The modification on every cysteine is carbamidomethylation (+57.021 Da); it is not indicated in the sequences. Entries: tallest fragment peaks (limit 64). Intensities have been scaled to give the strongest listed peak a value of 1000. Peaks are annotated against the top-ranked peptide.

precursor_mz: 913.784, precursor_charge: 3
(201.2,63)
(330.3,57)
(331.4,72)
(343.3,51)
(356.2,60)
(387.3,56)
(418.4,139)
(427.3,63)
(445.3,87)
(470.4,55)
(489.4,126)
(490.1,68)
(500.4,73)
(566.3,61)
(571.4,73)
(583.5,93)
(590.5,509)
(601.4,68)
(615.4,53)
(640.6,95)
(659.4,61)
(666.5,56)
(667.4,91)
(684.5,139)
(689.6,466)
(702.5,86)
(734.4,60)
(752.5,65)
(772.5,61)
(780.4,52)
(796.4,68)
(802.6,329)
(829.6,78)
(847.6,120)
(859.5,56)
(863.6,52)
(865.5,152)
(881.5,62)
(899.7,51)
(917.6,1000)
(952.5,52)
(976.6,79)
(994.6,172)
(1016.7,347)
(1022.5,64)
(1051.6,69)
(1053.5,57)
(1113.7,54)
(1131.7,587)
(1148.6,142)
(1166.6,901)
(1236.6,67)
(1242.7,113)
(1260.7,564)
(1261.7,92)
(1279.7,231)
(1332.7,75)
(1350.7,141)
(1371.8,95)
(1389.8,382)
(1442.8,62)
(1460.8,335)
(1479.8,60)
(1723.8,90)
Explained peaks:
ion	m/z
y3	331.4
y4	418.4
y5	489.4
y6	590.5
y7	689.6
y8	802.6
y9	917.6
y10	1016.7
y11	1131.7
y11^2+	566.3
y12	1260.7
y13	1389.8
y14	1460.8
b5	500.4
b6	601.4
b7	702.5
b8	865.5
b9	994.6
b10	1051.6
b11	1166.6
b12	1279.7
b12^2+	640.6
b13	1350.7
b14	1479.8
b16	1723.8
y9-18	899.7
y11-18	1113.7
y12-18	1242.7
y13-18	1371.8
y14-18	1442.8
b6-18	583.5
b7-18	684.5
b8-18	847.6
b9-18	976.6
b11-18	1148.6
b13-18	1332.7
a4	343.3
Likeliest peptide: ITGVETTYEGDIAEEDVDLVTASALK
Confidence: 0.99
Elemental formula: C118H191N27O47; Share of listed intensity explained: 82%; Backbone bonds with an ion: 19 of 25; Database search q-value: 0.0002; Neutral mass: 2738.330 Da; Order not shown by the fragments: I1-E5, A24-K26

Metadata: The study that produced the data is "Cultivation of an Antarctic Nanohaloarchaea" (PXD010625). The proteins underwent trypsin digestion. For these measurements the instrument was Orbitrap Fusion Lumos. Fragment masses are of low resolution, good to about 0.5 m/z.